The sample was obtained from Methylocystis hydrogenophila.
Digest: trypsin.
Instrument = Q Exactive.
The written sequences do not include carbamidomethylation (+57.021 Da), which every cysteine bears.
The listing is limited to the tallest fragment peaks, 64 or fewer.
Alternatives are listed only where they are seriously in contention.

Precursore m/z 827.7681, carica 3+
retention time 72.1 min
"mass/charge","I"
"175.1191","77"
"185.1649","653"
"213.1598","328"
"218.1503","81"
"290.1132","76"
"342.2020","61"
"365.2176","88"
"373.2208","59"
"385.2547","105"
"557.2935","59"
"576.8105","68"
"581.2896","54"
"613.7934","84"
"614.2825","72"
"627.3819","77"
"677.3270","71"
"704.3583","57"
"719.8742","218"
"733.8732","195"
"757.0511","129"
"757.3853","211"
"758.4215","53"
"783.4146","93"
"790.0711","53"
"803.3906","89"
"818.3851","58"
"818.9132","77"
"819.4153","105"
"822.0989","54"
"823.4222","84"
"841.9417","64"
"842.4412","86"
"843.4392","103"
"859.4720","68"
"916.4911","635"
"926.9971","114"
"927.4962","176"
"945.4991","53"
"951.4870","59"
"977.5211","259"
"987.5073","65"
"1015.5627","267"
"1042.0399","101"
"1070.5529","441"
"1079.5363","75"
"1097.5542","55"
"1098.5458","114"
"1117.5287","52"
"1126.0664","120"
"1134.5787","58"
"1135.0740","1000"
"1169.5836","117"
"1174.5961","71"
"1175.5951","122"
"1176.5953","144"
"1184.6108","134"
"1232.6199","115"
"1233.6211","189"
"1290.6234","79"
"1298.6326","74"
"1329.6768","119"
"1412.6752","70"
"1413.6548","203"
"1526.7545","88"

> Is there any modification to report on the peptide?
None to report.

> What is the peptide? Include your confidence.
LVEGETGIRPNYHVGTMIELPR, 99%

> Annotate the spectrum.
175.1191 -> y1, 385.2547 -> y3, 627.3819 -> y5, 758.4215 -> y6, 859.4720 -> y7, 916.4911 -> y8, 1015.5627 -> y9, 576.8105 -> y10++, 841.9417 -> y14++, 926.9971 -> y16++, 977.5211 -> y17++, 1042.0399 -> y18++, 1070.5529 -> y19++, 1135.0740 -> y20++, 757.0511 -> y20+++, 1184.6108 -> y21++, 790.0711 -> y21+++, 213.1598 -> b2, 342.2020 -> b3, 1329.6768 -> b12, 733.8732 -> b13++, 783.4146 -> b14++, 842.4412 -> y7-NH3, 1126.0664 -> y20-H2O++, 1175.5951 -> y21-H2O++, 185.1649 -> a2, 822.0989 -> precursor-NH3+++, 757.3853 -> y20+++ iso1, 927.4962 -> y16++ iso1